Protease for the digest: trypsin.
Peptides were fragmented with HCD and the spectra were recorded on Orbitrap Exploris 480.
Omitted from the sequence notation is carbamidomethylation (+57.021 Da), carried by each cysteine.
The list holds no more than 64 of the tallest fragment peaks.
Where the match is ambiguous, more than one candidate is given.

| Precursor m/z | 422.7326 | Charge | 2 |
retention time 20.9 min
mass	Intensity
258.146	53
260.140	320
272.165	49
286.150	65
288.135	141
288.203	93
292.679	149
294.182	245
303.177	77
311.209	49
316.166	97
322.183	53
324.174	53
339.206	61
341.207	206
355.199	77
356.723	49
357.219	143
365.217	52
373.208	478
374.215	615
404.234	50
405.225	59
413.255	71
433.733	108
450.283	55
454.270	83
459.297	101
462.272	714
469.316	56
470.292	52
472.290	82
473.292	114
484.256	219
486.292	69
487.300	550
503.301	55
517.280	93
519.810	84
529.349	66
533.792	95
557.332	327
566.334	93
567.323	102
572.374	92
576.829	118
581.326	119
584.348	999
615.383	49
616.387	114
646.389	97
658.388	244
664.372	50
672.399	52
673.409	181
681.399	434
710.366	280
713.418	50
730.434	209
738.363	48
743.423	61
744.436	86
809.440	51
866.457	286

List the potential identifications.
TWALPEK
Certainty: high

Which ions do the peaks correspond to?
y3 373.21, y4 486.29, y5 557.33, y6 743.42, b2 288.14, y2-H2O 258.15, y3-H2O 355.20, a2 260.14
Apparently also in the isolation window: TVVTGVEMFRK, 3+, precursor 422.90. Ions: y3 450.28, y4 581.33, y5 710.37, y6 809.44, y7 866.46